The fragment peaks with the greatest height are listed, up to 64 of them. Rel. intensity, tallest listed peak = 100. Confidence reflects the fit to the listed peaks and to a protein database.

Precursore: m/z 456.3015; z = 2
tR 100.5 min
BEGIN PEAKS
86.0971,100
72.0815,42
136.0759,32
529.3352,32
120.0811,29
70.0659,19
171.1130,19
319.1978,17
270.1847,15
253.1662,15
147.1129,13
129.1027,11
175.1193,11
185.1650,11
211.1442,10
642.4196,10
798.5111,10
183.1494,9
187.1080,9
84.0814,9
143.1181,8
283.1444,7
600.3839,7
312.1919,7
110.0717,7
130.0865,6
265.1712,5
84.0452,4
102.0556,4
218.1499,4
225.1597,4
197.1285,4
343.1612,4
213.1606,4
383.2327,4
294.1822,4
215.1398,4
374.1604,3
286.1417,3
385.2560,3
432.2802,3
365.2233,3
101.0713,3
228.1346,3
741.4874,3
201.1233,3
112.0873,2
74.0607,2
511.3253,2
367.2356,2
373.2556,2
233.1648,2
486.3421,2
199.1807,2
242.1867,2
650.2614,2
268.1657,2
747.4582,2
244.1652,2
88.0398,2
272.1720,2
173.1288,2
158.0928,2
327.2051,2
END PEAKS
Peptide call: LGVLPITAK
Match confidence: 99%
Molecular formula: C43H78N10O11
Calculated mass: 910.5852 Da
Error: +3.6 ppm
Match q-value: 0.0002
Protein: Coronin-7 (pod-1, K8ESK9)
Species: Caenorhabditis elegans
Neutral mass: 910.588 Da
Residues whose order the peaks leave open: none
Annotation: [(70.0659, "imm(P)"), (72.0815, "imm(V)"), (74.0607, "imm(T)"), (84.0814, "imm(K-17)"), (86.0971, "imm(L/I)"), (129.1027, "y1-18"), (130.0865, "y1-17"), (143.1181, "a2"), (147.1129, "y1"), (171.1130, "b2"), (183.1494, "internal LP-28"), (185.1650, "internal VL-28"), (197.1285, "internal IT-18"), (201.1233, "y2-17"), (211.1442, "internal LP"), (213.1606, "internal VL"), (215.1398, "internal IT"), (218.1499, "y2"), (242.1867, "a3"), (265.1712, "y5(2+)"), (270.1847, "b3"), (294.1822, "internal PIT-18"), (312.1919, "internal PIT"), (319.1978, "y3"), (367.2356, "internal GVLP"), (432.2802, "y4"), (511.3253, "y5-18"), (529.3352, "y5"), (642.4196, "y6"), (741.4874, "y7"), (798.5111, "y8")]

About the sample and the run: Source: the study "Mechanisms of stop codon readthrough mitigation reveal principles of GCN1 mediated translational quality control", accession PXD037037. Species listed for the study: Caenorhabditis elegans and Homo sapiens. Proteins were subjected to digestion with trypsin. Instrument and fragmentation method: Q Exactive HF, HCD.